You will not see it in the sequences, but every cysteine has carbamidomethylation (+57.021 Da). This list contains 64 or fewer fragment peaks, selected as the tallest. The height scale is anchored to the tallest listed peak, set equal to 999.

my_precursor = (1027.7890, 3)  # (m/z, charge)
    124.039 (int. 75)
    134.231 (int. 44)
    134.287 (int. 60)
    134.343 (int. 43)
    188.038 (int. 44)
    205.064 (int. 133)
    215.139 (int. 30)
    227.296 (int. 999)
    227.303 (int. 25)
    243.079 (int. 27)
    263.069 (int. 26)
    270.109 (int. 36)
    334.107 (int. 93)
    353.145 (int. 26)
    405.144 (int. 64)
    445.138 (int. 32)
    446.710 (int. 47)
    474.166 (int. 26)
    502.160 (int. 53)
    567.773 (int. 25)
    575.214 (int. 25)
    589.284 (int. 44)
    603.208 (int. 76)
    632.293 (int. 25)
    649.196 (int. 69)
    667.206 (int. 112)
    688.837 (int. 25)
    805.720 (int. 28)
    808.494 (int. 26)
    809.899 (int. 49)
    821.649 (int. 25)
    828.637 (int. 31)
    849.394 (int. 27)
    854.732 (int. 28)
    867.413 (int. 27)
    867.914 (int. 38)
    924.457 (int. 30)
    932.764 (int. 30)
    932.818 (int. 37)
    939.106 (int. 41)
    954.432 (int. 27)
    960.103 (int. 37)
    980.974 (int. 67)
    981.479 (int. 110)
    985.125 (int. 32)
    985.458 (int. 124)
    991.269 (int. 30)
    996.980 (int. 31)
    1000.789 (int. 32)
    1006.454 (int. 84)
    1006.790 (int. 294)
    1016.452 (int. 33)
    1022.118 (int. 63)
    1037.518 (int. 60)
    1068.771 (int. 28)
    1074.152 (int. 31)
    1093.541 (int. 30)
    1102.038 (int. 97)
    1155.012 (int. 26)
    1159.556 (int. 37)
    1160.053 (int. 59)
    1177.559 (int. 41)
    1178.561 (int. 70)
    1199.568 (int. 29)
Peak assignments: 446.710 is y7++; 567.773 is y9++; 632.293 is y10++; 688.837 is y11++; 809.899 is y13++; 867.413 is y14++; 980.974 is y16++; 1037.518 is y17++; 1102.038 is y18++; 1159.556 is y19++; 205.064 is b2+; 334.107 is b3+; 405.144 is b4+; 667.206 is b6+; 1199.568 is y20-NH3++; 270.109 is b3-CH4SO+; 502.160 is b5-H2O+; 603.208 is b6-CH4SO+; 649.196 is b6-H2O+; 1006.454 is precursor-CH4SO+++; 1022.118 is precursor-NH3+++; 867.914 is y14++ iso1; 981.479 is y16++ iso1; 1006.790 is precursor-CH4SO+++ iso1; 1160.053 is y19++ iso1
Rank 1: GM(ox)EADM(ox)PDEINIDELLELESEEERSR
How sure: very high
PTMs: oxidation on M2 and oxidation on M6
Calculated monoisotopic mass: 3080.3438 Da
Precursor error: +0.4 ppm
Explained intensity: 42%
Source protein: Protein phosphatase 1 regulatory subunit 14A (PPP1R14A, Q96A00)
Neutral mass: 3080.345 Da
Order not shown by the fragments: G1-M2, D5-M6, N11-I12, E14-L15, L18-E19, S20-R26

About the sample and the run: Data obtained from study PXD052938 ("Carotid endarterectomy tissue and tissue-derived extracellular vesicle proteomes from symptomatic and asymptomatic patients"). In terms of species, the sample is from Homo sapiens. Peptides were produced with trypsin as the protease. MS instrument: Orbitrap Exploris 480 | fragmentation: HCD.